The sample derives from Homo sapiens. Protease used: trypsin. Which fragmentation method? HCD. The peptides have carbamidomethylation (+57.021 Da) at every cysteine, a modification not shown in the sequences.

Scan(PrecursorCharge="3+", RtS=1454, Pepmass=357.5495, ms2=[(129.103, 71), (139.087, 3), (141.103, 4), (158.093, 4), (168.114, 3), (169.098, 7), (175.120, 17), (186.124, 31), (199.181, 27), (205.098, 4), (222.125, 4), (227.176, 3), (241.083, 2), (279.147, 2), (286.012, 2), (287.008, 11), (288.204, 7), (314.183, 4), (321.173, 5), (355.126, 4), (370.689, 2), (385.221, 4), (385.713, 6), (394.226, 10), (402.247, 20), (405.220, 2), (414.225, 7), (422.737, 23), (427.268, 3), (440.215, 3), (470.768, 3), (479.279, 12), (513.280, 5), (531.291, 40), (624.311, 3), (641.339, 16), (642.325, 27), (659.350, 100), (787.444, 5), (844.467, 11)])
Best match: ILGKQENIR (99%)
Chemical formula: C46H83N15O14 | Calculated monoisotopic mass: 1069.6244 Da | Mass error: +2.1 ppm | Bond coverage: 8 of 8 | From protein: Peptidylprolyl isomerase domain and WD repeat-containing protein 1 (PPWD1, Q96BP3) | Taxon: Homo sapiens | Observed mass: 1069.627 Da | Order not shown by the fragments: none
Identified fragments:
ion	m/z
y1-NH3+	158.09
y1+	175.12
int GK	186.12
a2+	199.18
b2+	227.18
y2+	288.20
int GKQ	314.18
y5-H2O++	321.17
y3-NH3+	385.22
y6-NH3++	385.71
y6++	394.23
y3+	402.25
y7-NH3++	414.23
y7++	422.74
int LGKQ	427.27
y8-NH3++	470.77
y8++	479.28
y4-H2O+	513.28
y4+	531.29
y5-H2O+	641.34
y5-NH3+	642.33
y5+	659.35
y6+	787.44
y7+	844.47